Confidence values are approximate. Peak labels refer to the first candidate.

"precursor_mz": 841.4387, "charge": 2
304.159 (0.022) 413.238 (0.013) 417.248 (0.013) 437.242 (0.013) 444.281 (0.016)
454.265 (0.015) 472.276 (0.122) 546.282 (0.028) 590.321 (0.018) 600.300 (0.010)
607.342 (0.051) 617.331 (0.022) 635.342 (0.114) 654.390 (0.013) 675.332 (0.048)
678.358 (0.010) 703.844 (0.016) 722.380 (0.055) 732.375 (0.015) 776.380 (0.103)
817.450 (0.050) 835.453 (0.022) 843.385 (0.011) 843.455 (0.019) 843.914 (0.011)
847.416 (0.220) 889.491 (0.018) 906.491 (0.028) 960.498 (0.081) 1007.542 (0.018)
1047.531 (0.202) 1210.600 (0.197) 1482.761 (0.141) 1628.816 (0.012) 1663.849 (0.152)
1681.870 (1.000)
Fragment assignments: 304.159 -> y2 +ER; 417.248 -> y3 +I; 546.282 -> y4 +E; 675.332 -> y5 +E; 776.380 -> y6 +T; 847.416 -> y7 +A; 960.498 -> y8 +L; 1047.531 -> y9 +S; 1210.600 -> y10 +Y; 472.276 -> b4; 635.342 -> b5 +Y; 722.380 -> b6 +S; 835.453 -> b7 +L; 906.491 -> b8 +A; 1007.542 -> b9 +T; 732.375 -> y12-H2O^2; 454.265 -> b4-H2O; 617.331 -> b5-H2O; 817.450 -> b7-H2O; 444.281 -> a4; 607.342 -> a5; 1681.870 -> prec
Top hit: SLGK(+86.04)YSLATEEIER
Match confidence: 0.90
PTMs: hydroxyisobutyrylation on K4; Share of listed intensity explained: 84%; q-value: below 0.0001; Protein match: TBC1 domain family member 9B (Tbc1d9b, Q5SVR0); Order not shown by the fragments: S1-K4, E13-R14

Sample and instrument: In terms of species, the sample is from Mus musculus. The sample: material: kidney. Proteins were digested with trypsin. Spectra from timsTOF Pro. Fragment m/z values are singly charged equivalents where a charge could be assigned, and as recorded otherwise.